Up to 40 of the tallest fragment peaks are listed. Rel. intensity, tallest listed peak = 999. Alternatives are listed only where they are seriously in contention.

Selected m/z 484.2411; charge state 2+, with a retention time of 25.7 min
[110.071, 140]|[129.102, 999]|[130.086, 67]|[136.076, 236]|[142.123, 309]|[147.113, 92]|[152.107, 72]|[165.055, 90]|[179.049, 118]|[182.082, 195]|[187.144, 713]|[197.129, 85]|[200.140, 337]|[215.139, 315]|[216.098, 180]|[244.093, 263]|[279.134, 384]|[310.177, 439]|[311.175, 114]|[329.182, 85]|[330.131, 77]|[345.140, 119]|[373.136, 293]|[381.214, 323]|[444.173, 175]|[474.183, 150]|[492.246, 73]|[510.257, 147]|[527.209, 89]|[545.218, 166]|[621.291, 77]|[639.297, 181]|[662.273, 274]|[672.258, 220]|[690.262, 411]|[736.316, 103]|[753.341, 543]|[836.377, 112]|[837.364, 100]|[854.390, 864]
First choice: ITNEEAKY (confidence 0.99)
Modifications: none
Chemical formula: C42H66N10O16
Precursor error: +1.9 ppm
Cleavages seen: 7 of 7
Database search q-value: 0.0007
Protein: Small ribosomal subunit protein eS4 (rps4x, Q642H9)
Termini: one end was not made by the enzyme
Order not shown by the fragments: none
Ions assigned: 182.082: y1; 310.177: y2; 381.214: y3; 510.257: y4; 639.297: y5; 753.341: y6; 854.390: y7; 215.139: b2; 329.182: b3; 492.246: y4-H2O; 621.291: y5-H2O; 736.316: y6-NH3; 836.377: y7-H2O; 837.364: y7-NH3; 197.129: b2-H2O; 311.175: b3-H2O; 187.144: a2; 200.140: int(AK); 216.098: int(TN); 244.093: int(NE); 330.131: int(EEA); 345.140: int(TNE); 373.136: int(NEE); 444.173: int(NEEA); 474.183: int(TNEE); 136.076: immonium Y

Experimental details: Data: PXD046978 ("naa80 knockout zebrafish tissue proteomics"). Sample organism: Danio rerio. Proteolysis: trypsin. How were the spectra acquired? On Orbitrap Exploris 480, using HCD.